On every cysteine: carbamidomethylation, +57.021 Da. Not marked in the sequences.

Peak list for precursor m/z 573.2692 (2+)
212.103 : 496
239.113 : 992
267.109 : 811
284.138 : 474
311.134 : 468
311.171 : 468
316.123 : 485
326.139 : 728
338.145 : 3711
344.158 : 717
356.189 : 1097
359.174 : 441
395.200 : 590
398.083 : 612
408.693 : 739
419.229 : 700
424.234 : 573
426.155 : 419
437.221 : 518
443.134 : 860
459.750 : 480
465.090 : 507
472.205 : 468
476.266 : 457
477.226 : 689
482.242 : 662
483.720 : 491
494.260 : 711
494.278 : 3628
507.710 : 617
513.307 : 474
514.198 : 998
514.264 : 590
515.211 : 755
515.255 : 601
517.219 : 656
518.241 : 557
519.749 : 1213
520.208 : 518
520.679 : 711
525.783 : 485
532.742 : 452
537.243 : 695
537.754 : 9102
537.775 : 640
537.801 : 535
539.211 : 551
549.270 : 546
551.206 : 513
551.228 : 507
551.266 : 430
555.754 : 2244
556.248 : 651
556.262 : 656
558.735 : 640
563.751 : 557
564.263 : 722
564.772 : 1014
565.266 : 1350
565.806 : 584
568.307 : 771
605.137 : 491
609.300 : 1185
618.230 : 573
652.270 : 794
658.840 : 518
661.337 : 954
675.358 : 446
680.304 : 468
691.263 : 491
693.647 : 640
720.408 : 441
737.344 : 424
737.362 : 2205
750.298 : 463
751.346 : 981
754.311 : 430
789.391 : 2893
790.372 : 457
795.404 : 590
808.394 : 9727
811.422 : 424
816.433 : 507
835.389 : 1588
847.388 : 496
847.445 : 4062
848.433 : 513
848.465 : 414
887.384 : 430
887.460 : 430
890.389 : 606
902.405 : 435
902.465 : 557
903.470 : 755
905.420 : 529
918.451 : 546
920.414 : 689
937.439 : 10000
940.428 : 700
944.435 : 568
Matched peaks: y3 = 395.20, y4 = 494.28, y5 = 609.30, y6 = 737.36, y7 = 808.39, y8 = 937.44, y9++ = 537.75, b3 = 338.15, b5 = 537.24, b6 = 652.27, b7 = 751.35, y4-H2O = 476.27, y7-H2O = 790.37, y8-NH3 = 920.41, b5-NH3 = 520.21, prec-H2O++ = 564.26, internal-HE-CO = 239.11, internal-HE = 267.11
Likeliest peptide: AHEAQDVGYR
How sure: near certain, 99%
Next best: n/a
Chemical formula: C48H72N16O17 | Monoisotopic mass: 1144.5261 Da | Explained intensity: 45% | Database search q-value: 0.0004 | Precursor neutral mass: 1144.524 Da

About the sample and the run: In terms of species, the sample is from Adineta vaga. Proteins were proteolysed with trypsin. Mass spectrometer: timsTOF Pro.